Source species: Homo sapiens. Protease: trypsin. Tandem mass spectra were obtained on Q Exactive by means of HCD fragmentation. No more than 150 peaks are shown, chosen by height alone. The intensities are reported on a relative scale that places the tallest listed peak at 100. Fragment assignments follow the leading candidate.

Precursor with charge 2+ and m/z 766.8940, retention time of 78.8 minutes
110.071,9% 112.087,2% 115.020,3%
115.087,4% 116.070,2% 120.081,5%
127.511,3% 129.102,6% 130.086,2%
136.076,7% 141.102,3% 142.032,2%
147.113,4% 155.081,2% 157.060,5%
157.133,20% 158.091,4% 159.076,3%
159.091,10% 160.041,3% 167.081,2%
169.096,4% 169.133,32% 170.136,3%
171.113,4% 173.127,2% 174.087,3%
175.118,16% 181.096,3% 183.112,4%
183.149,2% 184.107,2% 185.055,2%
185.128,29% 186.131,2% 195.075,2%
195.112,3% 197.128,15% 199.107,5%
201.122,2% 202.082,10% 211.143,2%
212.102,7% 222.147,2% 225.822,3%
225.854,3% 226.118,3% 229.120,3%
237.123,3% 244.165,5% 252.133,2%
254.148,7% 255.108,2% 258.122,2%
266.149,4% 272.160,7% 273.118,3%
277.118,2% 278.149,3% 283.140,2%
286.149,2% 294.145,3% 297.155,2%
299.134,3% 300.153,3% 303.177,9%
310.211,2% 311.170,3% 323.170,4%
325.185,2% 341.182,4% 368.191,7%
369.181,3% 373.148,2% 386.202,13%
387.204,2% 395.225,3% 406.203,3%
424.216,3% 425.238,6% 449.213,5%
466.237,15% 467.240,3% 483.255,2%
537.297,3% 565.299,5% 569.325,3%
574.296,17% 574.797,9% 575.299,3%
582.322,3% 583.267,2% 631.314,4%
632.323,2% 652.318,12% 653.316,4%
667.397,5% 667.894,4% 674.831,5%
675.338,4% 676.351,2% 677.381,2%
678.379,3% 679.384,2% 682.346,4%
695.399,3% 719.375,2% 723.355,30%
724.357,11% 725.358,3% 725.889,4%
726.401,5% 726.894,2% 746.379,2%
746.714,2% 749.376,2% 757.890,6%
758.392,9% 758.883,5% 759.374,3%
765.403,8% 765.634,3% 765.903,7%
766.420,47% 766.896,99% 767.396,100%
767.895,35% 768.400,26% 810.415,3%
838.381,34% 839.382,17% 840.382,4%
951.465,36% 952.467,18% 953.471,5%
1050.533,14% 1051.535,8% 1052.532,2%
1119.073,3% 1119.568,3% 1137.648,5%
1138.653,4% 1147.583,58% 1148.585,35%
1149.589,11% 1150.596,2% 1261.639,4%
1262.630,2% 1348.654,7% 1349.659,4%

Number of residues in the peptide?
It has 14 residues.

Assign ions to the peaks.
Imm-R-NH3 = 112.09, Imm-Y = 136.08, a2 = 157.13, y1-NH3 = 158.09, internal-AS = 159.08, Imm-W = 159.09, internal-PV-CO = 169.13, internal-PV-CO 13C = 170.14, internal-SN-CO = 174.09, y1 = 175.12, internal-NP-CO = 184.11, b2 = 185.13, b2 13C = 186.13, internal-PV = 197.13, internal-SN = 202.08, internal-NP = 212.10, a3 = 244.17, b3-H2O = 254.15, internal-ASN-H2O = 255.11, internal-AW = 258.12, b3 = 272.16, internal-ASN = 273.12, y3-NH3 = 286.15, internal-SNP = 299.13, internal-LDA = 300.15, y3 = 303.18, internal-PVL = 310.21, internal-NPV = 311.17, b4-H2O = 368.19, internal-DAW = 373.15, b4 = 386.20, b4 13C = 387.20, internal-PVLD = 425.24, y4-NH3 = 449.21, y4 = 466.24, y4 13C = 467.24, b5 = 483.26, b6-NH3 = 565.30, y10²⁺ = 574.30, y10²⁺ 13C = 574.80, y10²⁺ 13C2 = 575.30, b6 = 582.32, y11²⁺ = 631.31, y5 = 652.32, y5 13C = 653.32, y12²⁺ = 674.83, y12²⁺ 13C = 675.34, b7-NH3 = 678.38, b7-NH3 13C = 679.38, b7 = 695.40, y6 = 723.36, y6 13C = 724.36, y6 13C2 = 725.36, prec-H2O²⁺ = 757.89, prec-H2O²⁺ 13C = 758.39, prec²⁺ = 766.90, prec²⁺ 13C = 767.40, prec²⁺ 13C2 = 767.90, prec²⁺ 13C3 = 768.40, y7 = 838.38, y7 13C = 839.38, y7 13C2 = 840.38, y8 = 951.47, y8 13C = 952.47, y8 13C2 = 953.47, y9 = 1050.53, y9 13C = 1051.54, y9 13C2 = 1052.53, y10 = 1147.58, y10 13C = 1148.59, y10 13C2 = 1149.59, y10 13C3 = 1150.60, y12 = 1348.65, y12 13C = 1349.66

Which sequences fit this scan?
LASNPVLDAWYGAR
Confidence: very strong
Also possible: none found

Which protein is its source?
Actin-related protein 5 (ACTR5, Q9H9F9), residues 525 to 538.